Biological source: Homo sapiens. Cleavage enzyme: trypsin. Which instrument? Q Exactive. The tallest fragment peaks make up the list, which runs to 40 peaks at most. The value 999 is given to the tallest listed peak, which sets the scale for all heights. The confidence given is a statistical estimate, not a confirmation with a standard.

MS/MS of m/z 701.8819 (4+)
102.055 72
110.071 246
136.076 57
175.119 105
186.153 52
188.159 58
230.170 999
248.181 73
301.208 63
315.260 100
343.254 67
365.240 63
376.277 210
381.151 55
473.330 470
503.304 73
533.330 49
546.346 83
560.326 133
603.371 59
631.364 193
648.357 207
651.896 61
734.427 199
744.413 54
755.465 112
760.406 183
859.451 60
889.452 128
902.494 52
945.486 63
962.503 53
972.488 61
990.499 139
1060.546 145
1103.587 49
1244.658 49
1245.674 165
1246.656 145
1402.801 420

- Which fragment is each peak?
  y1 +K(tmt) = 376.277; y5 = 734.427; y6++ +K(tmt) = 546.346; b1 +(tmt)-A = 301.208; b3 +TT = 503.304; b4 +G = 560.326; b5 +A = 631.364; b6 +E = 760.406; b7 +E = 889.452; b8 +T = 990.499; b9 +L = 1103.587; b8-H2O = 972.488; a5 = 603.371; a8 = 962.503; internal-HDQ = 381.151; imm E = 102.055; imm H = 110.071; tag ion = 230.170

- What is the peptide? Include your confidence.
    (tmt)-ATTGAEETLMHDQVK(tmt)PSSSK(tmt) [99%]

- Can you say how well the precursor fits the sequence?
  The calculated m/z is 701.8821, so the error is -0.3 ppm.

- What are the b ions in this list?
  b1, b3, b4, b5, b6, b7, b8 and b9.

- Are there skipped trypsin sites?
  None.